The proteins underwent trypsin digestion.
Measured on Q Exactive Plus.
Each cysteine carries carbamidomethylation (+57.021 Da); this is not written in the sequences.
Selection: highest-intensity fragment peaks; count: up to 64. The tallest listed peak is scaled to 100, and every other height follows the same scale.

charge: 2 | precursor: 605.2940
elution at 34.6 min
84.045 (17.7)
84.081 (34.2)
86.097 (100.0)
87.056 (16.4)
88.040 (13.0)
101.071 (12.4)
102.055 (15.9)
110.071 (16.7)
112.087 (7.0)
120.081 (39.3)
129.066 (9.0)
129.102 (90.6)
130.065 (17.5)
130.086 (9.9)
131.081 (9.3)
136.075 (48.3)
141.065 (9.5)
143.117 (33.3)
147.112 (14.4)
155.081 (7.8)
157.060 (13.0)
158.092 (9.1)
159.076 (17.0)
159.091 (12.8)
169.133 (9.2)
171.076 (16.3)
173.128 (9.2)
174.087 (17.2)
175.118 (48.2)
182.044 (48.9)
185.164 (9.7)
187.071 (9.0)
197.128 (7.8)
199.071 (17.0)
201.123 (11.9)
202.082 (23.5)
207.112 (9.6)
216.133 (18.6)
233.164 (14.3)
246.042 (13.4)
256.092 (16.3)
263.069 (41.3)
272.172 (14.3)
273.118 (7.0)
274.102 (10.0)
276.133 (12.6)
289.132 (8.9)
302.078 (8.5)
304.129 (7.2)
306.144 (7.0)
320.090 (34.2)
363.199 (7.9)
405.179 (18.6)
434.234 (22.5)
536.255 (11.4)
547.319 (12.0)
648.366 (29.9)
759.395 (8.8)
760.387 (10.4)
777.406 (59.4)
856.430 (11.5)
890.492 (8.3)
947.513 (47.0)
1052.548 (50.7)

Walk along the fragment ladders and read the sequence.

Precursor m/z 605.2940 at 2+ works out to 1208.573 Da neutral mass.

From a start of water plus a proton (19.018), the y ions read from the C-terminal end:
y1 175.118: +156.100 = R
y3 363.199: +188.081 = a gap that fits G + M, or S + T (order open)
y4 434.234: +71.035 = A
y5 547.319: +113.085 = L/I
y6 648.366: +101.047 = T
y7 777.406: +129.040 = E
y8 890.492: +113.086 = L/I
y9 947.513: +57.021 = G
Intact peptide (MH+) less the final y ion: 262.07 = a gap that fits D + M(+15.99), or M + M (order open)

b ladder as read from the N-terminus, with a proton (1.007) as the base:
b2 263.069: +262.062 = a gap that fits D + M(+15.99), or M + M (order open)
b3 320.090: +57.021 = G

These steps get as far as (262.062 Da)GLETLA(188.081 Da)R, leaving the gaps open. L stands for leucine or isoleucine, which have the same mass.

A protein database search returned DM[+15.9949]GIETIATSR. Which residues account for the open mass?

DM[+15.9949] accounts for the 262.062 gap (calc. 262.062).
TS accounts for the 188.081 gap (calc. 188.080).
Total: 1208.571 Da calculated, 1208.573 Da from the precursor.

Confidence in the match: high
What each peak is:
- y1 +R, 175.118
- y3 +TS, 363.199
- y4 +A, 434.234
- y5 +I, 547.319
- y6 +T, 648.366
- y7 +E, 777.406
- y8 +I, 890.492
- y9 +G, 947.513
- b2 +DM[+15.9949], 263.069
- b3 +G, 320.090
- y1-NH3, 158.092
- y7-H2O, 759.395
- y7-NH3, 760.387
- b2-CH4SO, 199.071
- b3-CH4SO, 256.092
- b3-H2O, 302.078
- a1, 88.040
- imm. E-H2O, 84.045
- imm. L/I, 86.097
- imm. E, 102.055
- imm. R-NH3, 112.087